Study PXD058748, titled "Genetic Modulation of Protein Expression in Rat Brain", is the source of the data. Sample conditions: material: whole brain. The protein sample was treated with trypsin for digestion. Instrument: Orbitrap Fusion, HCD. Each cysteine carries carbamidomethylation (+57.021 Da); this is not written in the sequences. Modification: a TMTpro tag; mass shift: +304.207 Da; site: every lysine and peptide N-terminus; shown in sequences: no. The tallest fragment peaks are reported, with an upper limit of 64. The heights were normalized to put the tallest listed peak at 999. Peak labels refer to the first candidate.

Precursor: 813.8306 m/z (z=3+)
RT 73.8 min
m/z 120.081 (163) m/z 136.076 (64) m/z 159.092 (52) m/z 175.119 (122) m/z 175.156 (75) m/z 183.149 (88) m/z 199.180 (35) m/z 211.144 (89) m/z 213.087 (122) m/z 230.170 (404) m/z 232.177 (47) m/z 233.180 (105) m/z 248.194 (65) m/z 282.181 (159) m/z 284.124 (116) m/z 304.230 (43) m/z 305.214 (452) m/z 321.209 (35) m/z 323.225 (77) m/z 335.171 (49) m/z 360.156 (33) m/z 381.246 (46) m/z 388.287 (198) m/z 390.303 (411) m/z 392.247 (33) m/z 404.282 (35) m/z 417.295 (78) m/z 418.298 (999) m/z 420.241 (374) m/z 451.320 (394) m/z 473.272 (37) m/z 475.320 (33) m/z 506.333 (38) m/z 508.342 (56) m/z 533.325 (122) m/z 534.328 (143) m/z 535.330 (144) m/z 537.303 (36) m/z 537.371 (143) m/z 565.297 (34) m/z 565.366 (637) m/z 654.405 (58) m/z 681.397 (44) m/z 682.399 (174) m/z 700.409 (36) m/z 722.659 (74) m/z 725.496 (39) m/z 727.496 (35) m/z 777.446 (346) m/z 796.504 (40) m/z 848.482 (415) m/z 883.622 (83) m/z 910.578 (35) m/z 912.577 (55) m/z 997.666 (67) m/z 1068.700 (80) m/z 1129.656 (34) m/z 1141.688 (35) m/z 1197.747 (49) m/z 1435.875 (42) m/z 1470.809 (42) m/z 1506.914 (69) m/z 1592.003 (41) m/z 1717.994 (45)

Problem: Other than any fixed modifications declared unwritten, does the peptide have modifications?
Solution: None.

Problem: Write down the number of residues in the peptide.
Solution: The peptide has 14 residues.

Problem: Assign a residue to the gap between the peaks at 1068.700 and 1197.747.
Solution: A difference of 129.047 is observed; it matches glutamate (E), residue mass 129.043.

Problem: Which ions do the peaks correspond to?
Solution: 451.320 is y1 +K; 883.622 is y2 +K; 997.666 is y3 +N; 1068.700 is y4 +A; 1197.747 is y5 +E; 1592.003 is y9; 796.504 is y9²⁺; 418.298 is b1 +L; 565.366 is b2 +F; 777.446 is b4 +PD; 848.482 is b5 +A; 1129.656 is b8 +PLA; 390.303 is a1; 537.371 is a2; 183.149 is PL-CO internal; 211.144 is PL internal; 213.087 is PD internal; 282.181 is APL internal; 284.124 is PDA internal; 360.156 is FPD internal; 565.297 is PDAPLA internal; 120.081 is immonium F; 305.214 is cleaved tag

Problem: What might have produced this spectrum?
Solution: LFPDAPLALEANKK [99%]

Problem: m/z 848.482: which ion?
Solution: The ion b5 gives the peak at m/z 848.482; it corresponds to the first 5 residues (LFPDA), charge 1+.